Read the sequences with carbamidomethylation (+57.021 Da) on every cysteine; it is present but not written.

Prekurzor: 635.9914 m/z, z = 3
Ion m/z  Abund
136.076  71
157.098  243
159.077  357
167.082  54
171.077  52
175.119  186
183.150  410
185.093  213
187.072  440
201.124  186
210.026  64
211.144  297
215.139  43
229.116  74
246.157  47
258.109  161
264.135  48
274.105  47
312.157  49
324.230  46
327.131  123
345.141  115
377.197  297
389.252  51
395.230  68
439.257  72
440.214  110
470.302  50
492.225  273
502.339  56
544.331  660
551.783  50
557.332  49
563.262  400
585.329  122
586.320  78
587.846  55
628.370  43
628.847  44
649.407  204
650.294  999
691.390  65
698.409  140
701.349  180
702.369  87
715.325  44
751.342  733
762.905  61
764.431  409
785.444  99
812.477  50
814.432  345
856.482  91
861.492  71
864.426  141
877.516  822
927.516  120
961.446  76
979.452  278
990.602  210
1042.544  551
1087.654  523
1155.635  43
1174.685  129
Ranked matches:
1. DAASIKDLIDLTSADMAR (high, 99%)
Formula: C79H136N22O30S
Precursor mass error: +0.5 ppm
Bond coverage: 15 of 17
Observed mass: 1904.952 Da
Order not shown by the fragments: D1-A2, I5-K6
Peak labels:
- 159.077: a2
- 175.119: y1
- 187.072: b2
- 201.124: internal SI
- 215.139: internal LT
- 246.157: y2
- 258.109: b3
- 274.105: internal SAD
- 327.131: b4-H2O
- 345.141: b4
- 377.197: y3
- 440.214: b5-H2O
- 470.302: internal IKDL
- 492.225: y4
- 563.262: y5
- 586.320: b6
- 628.847: b12^2
- 650.294: y6
- 701.349: b7
- 751.342: y7
- 814.432: b8
- 864.426: y8
- 927.516: b9
- 961.446: y9-H2O
- 979.452: y9
- 1042.544: b10
- 1155.635: b11

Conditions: The proteins underwent trypsin digestion. Instrument | Q Exactive.